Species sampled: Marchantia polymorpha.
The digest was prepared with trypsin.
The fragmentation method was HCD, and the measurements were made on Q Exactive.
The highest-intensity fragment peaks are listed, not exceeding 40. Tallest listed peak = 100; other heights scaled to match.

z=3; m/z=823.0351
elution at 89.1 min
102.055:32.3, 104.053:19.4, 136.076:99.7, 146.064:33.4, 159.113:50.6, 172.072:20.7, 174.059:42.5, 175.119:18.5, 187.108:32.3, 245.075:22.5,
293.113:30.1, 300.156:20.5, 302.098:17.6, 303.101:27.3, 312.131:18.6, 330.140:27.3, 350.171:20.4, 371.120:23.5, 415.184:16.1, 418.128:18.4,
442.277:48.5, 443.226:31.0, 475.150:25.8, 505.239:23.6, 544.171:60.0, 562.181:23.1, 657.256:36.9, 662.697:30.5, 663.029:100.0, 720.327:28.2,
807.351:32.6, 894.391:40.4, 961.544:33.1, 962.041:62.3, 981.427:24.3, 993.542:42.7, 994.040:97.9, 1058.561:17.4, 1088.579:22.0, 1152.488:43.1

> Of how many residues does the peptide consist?
The peptide has 23 residues.

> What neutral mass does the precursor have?
Taking the proton mass 1.00728 off the m/z and then multiplying by 3 gives 2466.083 Da.

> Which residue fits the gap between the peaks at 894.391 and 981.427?
Gap: 87.036 | Match: serine (S) | Residue mass: 87.032

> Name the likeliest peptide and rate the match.
[+42.0106]-MEDGSLIGELDLGNSSSSQENSR (99%)

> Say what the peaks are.
y1 175.119; y4 505.239; y6 720.327; y8 894.391; y9 981.427; y11 1152.488; b1 174.059; b2 303.101; b3 418.128; b4 475.150; b5 562.181; b5-H2O 544.171; b6-H2O 657.256; a1 146.064; internal IGE 300.156; internal EDG 302.098; internal GELD 415.184; immonium E 102.055; immonium M 104.053

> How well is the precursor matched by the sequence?
Expected m/z 823.0345; deviation +0.7 ppm.

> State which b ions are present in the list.
b1, b2, b3, b4 and b5.

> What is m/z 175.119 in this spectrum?
m/z 175.119 is y1: the last residue (R), charge 1+.

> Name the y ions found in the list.
y1, y4, y6, y8, y9 and y11.